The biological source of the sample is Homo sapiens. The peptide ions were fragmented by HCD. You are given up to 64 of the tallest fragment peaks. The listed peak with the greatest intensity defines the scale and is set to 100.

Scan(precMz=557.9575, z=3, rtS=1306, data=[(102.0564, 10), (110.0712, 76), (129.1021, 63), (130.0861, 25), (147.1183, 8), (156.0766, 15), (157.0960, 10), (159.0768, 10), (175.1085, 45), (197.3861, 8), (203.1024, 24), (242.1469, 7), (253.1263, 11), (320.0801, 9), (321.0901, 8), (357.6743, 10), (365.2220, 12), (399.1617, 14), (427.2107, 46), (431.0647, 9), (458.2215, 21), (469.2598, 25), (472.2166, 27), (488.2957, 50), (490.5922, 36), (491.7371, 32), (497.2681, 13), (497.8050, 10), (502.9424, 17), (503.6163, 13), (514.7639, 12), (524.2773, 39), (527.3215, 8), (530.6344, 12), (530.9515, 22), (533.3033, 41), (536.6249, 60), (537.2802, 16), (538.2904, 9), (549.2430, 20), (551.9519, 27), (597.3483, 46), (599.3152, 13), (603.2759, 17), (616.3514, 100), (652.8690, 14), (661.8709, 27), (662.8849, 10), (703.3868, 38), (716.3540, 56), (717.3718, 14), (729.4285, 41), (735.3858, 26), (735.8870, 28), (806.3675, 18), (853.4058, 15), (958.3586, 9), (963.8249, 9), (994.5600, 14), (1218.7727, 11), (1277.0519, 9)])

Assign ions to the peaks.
{"y5": 488.2957, "y6": 616.3514, "y7": 729.4285, "y7^2": 365.2220, "y10": 994.5600, "y11^2": 533.3033, "y12^2": 597.3483, "y13^2": 661.8709, "y14^2": 735.3858, "y14^3": 490.5922, "y15^3": 524.2773, "b2": 203.1024, "b8": 806.3675, "b9^2": 472.2166, "y6-NH3": 599.3152, "y13-H2O^2": 652.8690, "y14-CH4SO^2": 703.3868, "a2": 175.1085, "precursor-CH4SO^3": 536.6249, "precursor-H2O^3": 551.9519, "immonium E": 102.0564, "immonium H": 110.0712, "y14^2+i": 735.8870}

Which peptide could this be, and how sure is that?
TTM[Oxidation]EKAGAHLQGGAKR 0.99